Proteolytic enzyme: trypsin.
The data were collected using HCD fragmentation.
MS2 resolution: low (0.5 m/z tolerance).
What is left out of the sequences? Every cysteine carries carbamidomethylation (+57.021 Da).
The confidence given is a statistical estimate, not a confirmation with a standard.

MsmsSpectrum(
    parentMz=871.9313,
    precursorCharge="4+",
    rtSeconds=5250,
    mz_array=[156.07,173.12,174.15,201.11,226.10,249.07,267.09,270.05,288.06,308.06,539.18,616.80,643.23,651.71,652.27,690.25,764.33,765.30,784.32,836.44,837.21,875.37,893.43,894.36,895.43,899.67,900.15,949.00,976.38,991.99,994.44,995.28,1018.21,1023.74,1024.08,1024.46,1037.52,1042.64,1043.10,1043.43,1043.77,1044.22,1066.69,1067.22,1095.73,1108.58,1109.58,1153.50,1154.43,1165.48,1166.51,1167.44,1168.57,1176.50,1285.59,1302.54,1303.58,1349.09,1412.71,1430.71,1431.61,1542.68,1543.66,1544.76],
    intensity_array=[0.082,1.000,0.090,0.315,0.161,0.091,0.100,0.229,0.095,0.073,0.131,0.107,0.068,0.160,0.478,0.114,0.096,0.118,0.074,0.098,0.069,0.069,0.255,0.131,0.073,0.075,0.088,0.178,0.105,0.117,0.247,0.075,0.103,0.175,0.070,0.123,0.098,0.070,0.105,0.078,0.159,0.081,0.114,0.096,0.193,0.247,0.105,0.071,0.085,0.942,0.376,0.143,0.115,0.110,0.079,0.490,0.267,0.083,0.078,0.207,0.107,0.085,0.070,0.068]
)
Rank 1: SLSAGPQFCADRPFLFFIQHGNTGAILFCGR
Certainty: confident
Modifications: only the fixed ones | Matched intensity: 71% | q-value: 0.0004 | Order taken from the database: S1-L2, P6-Q7, C9-D11, R12-I18, F28-R31
Assignments:
- a2, 173.12
- y11, 1165.48
- y12, 1302.54
- y5, 652.27
- y11 isotope, 1166.51
- b2, 201.11
- y12 isotope, 1303.58
- y8, 893.43
- y9, 994.44
- y10, 1108.58
- b3-H2O or y4++, 270.05
- y13, 1430.71
- y29+++, 1095.73
- y24+++, 949.00
- y26+++, 1023.74
- y8 isotope, 894.36
- y4, 539.18
- y6, 765.30
- y28+++, 1066.69
- y20++, 1176.50
- y13 isotope, 1431.61
- y10 isotope, 1109.58
- y17++ or y9-H2O, 976.38
- y27+++, 1043.10
- y7, 836.44
- b3, 288.06
- y23++, 1349.09
- y12-NH3, 1285.59
- y13-H2O, 1412.71
- y9 isotope, 995.28
- y23+++, 899.67
- y20+++, 784.32
- y8-H2O, 875.37